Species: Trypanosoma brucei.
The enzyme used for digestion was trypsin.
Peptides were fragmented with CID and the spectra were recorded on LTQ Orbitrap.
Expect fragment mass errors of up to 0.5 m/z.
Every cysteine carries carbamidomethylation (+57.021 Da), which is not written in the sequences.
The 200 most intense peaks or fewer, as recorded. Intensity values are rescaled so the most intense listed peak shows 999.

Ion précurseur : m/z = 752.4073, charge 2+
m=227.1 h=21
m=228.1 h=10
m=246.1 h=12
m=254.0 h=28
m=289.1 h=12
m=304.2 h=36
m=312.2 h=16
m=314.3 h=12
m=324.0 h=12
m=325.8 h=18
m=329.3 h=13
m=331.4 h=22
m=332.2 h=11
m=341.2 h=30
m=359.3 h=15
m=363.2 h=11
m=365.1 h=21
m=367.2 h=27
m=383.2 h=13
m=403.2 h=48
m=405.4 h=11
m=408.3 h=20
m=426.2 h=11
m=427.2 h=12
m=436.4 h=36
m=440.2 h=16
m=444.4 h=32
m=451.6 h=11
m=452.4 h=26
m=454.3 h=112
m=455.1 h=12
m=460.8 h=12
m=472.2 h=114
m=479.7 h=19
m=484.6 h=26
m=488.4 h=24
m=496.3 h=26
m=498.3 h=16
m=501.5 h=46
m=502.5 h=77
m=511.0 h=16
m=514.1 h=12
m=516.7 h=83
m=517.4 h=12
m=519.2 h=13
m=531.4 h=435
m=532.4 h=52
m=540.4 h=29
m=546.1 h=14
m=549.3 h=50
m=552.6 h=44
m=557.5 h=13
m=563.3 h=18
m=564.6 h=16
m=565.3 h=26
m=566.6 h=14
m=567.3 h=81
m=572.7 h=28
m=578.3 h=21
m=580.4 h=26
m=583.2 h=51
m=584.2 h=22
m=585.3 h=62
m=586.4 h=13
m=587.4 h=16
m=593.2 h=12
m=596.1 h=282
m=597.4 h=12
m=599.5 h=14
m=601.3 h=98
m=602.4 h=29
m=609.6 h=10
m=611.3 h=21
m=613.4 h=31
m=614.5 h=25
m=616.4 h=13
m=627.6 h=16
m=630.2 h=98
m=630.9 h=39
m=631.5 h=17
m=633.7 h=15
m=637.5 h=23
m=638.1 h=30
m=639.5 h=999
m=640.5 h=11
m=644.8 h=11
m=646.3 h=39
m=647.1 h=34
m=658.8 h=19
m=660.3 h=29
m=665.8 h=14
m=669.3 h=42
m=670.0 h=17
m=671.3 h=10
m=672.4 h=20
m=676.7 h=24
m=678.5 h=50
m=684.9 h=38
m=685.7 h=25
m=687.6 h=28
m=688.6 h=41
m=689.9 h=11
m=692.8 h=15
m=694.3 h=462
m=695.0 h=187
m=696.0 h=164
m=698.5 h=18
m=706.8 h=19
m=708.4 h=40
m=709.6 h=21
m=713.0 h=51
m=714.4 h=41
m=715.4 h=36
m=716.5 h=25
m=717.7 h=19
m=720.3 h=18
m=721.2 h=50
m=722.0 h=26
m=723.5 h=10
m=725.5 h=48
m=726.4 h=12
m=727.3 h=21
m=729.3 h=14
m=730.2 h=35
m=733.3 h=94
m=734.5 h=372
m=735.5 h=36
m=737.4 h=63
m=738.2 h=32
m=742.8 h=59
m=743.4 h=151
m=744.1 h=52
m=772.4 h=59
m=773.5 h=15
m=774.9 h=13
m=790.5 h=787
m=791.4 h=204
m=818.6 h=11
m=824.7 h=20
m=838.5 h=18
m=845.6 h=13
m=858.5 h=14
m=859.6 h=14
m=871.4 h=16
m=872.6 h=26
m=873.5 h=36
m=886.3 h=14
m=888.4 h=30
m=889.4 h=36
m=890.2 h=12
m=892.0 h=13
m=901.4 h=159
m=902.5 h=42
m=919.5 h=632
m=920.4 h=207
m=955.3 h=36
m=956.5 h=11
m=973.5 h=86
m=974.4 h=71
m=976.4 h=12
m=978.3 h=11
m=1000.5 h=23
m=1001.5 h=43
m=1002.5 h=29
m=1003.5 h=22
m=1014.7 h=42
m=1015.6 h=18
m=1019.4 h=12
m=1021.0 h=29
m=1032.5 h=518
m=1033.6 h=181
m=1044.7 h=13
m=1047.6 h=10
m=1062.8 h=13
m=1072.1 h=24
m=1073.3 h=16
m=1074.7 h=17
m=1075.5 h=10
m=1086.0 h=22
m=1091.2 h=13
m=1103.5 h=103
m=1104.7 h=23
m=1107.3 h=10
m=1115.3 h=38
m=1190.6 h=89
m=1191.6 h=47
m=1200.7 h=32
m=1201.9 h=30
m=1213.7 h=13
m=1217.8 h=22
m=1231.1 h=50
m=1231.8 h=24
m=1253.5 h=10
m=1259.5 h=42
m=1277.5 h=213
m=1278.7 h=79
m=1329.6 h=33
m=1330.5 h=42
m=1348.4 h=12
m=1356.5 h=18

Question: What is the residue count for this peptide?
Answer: 14 residues in total.

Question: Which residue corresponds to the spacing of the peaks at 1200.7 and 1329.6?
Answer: The match is glutamate (E): gap 128.9, residue mass 129.0.

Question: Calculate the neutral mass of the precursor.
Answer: 1502.800 Da, which is the difference m/z − 1.00728 multiplied by 2.

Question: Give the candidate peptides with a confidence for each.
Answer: ILSSAIEGSDKVER
Certainty: 0.99

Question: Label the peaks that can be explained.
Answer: {"639.5": "y12++", "790.5": "y7+", "919.5": "y8+", "1032.5": "y9+", "531.4": "y4+", "596.1": "y11++", "1277.5": "y12+", "920.4": "y8+ M+1", "791.4": "y7+ M+1", "1033.6": "y9+ M+1", "901.4": "y8-H2O+", "743.4": "prec-H2O++", "472.2": "b5+", "454.3": "b5-H2O+", "1103.5": "y10+", "630.2": "y12-H2O++", "733.3": "y6+", "1190.6": "y11+", "973.5": "b10+", "516.7": "y9++", "567.3": "b6-H2O+", "585.3": "b6+", "772.4": "y7-H2O+", "532.4": "y4+ M+1", "403.2": "y3+", "1191.6": "y11+ M+1", "714.4": "b7+", "646.3": "y5+", "304.2": "y2+", "1329.6": "b13+", "1200.7": "b12+", "1201.9": "b12+ M+1", "773.5": "y7-H2O+ M+1", "586.4": "b6+ M+1", "455.1": "b5-H2O+ M+1"}